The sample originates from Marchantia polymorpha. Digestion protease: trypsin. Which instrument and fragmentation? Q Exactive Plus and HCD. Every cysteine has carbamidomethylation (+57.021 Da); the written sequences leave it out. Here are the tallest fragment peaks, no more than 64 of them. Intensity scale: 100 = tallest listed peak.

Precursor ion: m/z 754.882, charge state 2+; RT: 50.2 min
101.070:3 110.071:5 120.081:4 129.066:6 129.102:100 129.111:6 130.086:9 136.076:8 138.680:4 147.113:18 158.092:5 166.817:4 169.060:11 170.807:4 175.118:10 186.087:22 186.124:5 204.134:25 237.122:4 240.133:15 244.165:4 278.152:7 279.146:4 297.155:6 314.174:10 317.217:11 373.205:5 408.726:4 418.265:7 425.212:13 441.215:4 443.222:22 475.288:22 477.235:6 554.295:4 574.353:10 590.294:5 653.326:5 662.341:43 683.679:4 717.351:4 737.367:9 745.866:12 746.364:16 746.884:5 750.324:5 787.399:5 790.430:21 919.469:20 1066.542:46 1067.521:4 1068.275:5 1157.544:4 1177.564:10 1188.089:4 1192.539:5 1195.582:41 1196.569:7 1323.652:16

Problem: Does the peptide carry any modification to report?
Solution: Nope.

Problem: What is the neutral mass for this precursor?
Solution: 1507.749 Da, i.e. (m/z − 1.00728) × 2.

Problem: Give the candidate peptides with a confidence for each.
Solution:
  GQKEFESEVGTLGK, probability 99%

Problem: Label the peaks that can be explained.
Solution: 147.11 [y_1 +K], 204.13 [y_2 +G], 317.22 [y_3 +L], 418.27 [y_4 +T], 475.29 [y_5 +G], 574.35 [y_6 +V], 790.43 [y_8 +SE], 919.47 [y_9 +E], 1066.54 [y_10 +F], 1195.58 [y_11 +E], 662.34 [y_12²⁺ +K], 186.09 [b_2 +GQ], 443.22 [b_4 +KE], 590.29 [b_5 +F], 1192.54 [b_11], 653.33 [b_12²⁺ +L], 129.10 [y_1-H2O], 130.09 [y_1-NH3], 186.12 [y_2-H2O], 1177.56 [y_11-H2O], 169.06 [b_2-NH3], 297.16 [b_3-NH3], 425.21 [b_4-H2O], 158.09 [a_2], 745.87 [precursor-H2O²⁺], 746.36 [precursor-NH3²⁺], 101.07 [Imm-Q], 120.08 [Imm-F]